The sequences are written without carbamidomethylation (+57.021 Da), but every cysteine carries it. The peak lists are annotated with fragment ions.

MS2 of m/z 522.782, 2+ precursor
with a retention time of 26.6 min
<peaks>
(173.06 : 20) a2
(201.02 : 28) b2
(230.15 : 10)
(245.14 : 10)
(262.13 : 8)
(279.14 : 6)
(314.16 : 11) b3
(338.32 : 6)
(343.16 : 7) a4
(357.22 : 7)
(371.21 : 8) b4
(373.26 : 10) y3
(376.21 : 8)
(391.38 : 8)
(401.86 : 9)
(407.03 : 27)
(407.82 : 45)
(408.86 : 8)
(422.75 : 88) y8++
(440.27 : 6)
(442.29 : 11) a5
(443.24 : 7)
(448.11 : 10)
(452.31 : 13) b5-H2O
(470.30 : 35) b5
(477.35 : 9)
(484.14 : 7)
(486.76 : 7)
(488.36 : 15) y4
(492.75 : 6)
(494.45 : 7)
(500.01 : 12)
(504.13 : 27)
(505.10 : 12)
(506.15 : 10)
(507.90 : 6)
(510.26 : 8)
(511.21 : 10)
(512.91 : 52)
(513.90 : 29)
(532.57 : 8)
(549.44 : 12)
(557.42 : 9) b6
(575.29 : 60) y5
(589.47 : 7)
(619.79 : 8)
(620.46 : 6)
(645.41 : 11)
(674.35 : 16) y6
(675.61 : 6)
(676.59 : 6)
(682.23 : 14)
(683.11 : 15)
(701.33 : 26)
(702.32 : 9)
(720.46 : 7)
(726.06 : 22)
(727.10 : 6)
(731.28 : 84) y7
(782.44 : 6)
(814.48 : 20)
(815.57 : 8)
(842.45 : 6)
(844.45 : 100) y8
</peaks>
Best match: SIIGVSDPEK
Confidence: 0.99
Runners-up: none
Modified residues: none
Formula: C45H77N11O17
Intensity explained: 47%
Cleavages seen: 6 of 9
Measured neutral mass: 1043.549 Da
Order taken from the database: S1-I2, P8-K10

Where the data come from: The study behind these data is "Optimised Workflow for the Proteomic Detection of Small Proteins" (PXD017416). Species of origin: Bacillus subtilis subsp. subtilis str. 168. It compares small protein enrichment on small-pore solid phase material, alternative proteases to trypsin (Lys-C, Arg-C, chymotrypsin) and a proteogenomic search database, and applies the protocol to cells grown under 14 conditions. Experimental condition: strain: 168 trp+; material: cells (intracellular proteins); extract: Lys-C digest; method: LTQ Orbitrap Elite, CID. The peptides come from proteins digested with trypsin. Which fragmentation method? CID. Low-resolution MS/MS; allow 0.5 m/z on fragment masses.